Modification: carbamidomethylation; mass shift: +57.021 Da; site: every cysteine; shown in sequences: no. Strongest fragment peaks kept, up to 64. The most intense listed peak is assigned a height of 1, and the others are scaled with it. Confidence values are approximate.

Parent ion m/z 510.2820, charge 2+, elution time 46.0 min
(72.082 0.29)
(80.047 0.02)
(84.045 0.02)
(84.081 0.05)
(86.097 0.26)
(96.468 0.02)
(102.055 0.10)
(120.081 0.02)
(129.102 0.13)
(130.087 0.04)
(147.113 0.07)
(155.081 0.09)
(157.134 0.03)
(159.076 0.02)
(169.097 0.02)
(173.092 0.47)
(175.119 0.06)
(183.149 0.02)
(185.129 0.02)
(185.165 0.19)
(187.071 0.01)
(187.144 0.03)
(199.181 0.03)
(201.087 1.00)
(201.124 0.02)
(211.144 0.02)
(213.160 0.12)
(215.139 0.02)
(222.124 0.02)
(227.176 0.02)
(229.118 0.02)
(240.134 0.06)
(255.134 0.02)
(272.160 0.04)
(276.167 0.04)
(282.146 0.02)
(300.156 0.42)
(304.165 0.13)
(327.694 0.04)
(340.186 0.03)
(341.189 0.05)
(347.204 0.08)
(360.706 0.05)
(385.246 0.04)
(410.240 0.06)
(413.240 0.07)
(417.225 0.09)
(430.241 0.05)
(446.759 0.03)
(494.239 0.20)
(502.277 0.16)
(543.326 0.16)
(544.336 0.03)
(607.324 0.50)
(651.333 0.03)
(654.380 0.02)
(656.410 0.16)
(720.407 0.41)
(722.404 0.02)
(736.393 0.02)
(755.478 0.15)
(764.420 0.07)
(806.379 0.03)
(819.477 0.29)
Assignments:
- V immonium, 72.082
- E-H2O immonium, 84.045
- L/I immonium, 86.097
- E immonium, 102.055
- a2, 173.092
- y1, 175.119
- internal VI-CO, 185.165
- internal II-CO, 199.181
- b2, 201.087
- internal EV-CO, 201.124
- internal VI, 213.160
- internal II, 227.176
- internal EV, 229.118
- a3, 272.160
- y2, 276.167
- b3-H2O, 282.146
- b3, 300.156
- y5^2, 304.165
- y3, 347.204
- y6^2, 360.706
- a4, 385.246
- y7^2, 410.240
- b4, 413.240
- y4-CH4SO, 430.241
- y4, 494.239
- y5-CH4SO, 543.326
- y5, 607.324
- y6-CH4SO, 656.410
- y6, 720.407
- y7-CH4SO, 755.478
- y7, 819.477
Sequence: AEVIIM[Oxidation]ATR, very strong
PTMs: oxidation on M6 | Elemental formula: C43H78N12O14S | Calculated mass: 1018.5481 Da | Mass error: +1.3 ppm | Explained intensity: 80% | Cleavages seen: 7 of 8 | Neutral mass: 1018.549 Da | Residues whose order the peaks leave open: A1-E2

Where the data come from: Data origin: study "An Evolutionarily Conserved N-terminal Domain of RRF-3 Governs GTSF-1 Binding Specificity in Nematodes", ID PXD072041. The study covers Caenorhabditis briggsae and Pristionchus pacificus. Conditions of this sample: material: whole animals (gravid adults); genotype: wild type; treatment: IgG control (rabbit IgG); time: adult; extract: immunoprecipitation. Digestion: trypsin. Note that the data were acquired on Q Exactive Plus with HCD fragmentation.